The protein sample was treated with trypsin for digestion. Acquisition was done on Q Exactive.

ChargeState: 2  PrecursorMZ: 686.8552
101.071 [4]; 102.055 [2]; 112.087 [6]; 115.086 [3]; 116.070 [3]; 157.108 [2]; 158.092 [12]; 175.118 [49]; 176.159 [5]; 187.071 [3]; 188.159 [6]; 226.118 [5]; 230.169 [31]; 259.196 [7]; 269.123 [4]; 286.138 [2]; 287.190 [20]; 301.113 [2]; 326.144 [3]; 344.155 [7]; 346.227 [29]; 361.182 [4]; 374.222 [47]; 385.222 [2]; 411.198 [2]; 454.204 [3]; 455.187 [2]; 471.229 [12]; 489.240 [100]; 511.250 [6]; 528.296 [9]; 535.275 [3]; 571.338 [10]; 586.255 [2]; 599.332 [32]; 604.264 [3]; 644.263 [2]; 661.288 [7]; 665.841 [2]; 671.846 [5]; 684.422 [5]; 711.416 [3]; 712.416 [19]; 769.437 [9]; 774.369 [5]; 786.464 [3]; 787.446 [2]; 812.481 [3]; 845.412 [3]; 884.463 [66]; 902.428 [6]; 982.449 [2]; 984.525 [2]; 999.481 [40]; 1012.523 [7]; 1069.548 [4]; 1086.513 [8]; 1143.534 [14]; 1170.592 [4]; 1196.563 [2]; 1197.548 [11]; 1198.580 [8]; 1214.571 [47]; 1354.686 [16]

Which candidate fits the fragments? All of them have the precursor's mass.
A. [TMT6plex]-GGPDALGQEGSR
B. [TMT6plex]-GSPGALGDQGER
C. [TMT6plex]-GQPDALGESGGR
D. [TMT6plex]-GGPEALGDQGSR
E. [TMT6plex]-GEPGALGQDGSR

B - [TMT6plex]-GSPGALGDQGER. Matched b and y ion counts: 4 for A, 20 for B, 4 for C, 4 for D and 4 for E.

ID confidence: firm, 99%
Peak annotations: [(489.240, "y4"), (884.463, "b8"), (175.118, "y1"), (374.222, "b2"), (999.481, "y10"), (599.332, "b5"), (230.169, "whole tag"), (346.227, "a2"), (287.190, "b1"), (712.416, "b6"), (158.092, "y1-NH3"), (471.229, "y4-H2O"), (571.338, "a5"), (528.296, "b4"), (769.437, "b7"), (1086.513, "y11"), (1198.580, "b11"), (661.288, "y6"), (1012.523, "b9"), (344.155, "y3-NH3"), (259.196, "a1"), (511.250, "internal PGALGD"), (112.087, "imm. R-NH3"), (902.428, "y9"), (684.422, "a6"), (774.369, "y7"), (226.118, "internal PGA"), (361.182, "y3"), (1170.592, "a11"), (1069.548, "b10"), (101.071, "imm. Q"), (187.071, "internal GE"), (845.412, "y8"), (604.264, "y5"), (982.449, "y10-NH3"), (301.113, "internal GDQ"), (644.263, "y6-NH3"), (102.055, "imm. E"), (984.525, "a9"), (157.108, "y1-H2O"), (286.138, "internal LGD"), (586.255, "y5-H2O")]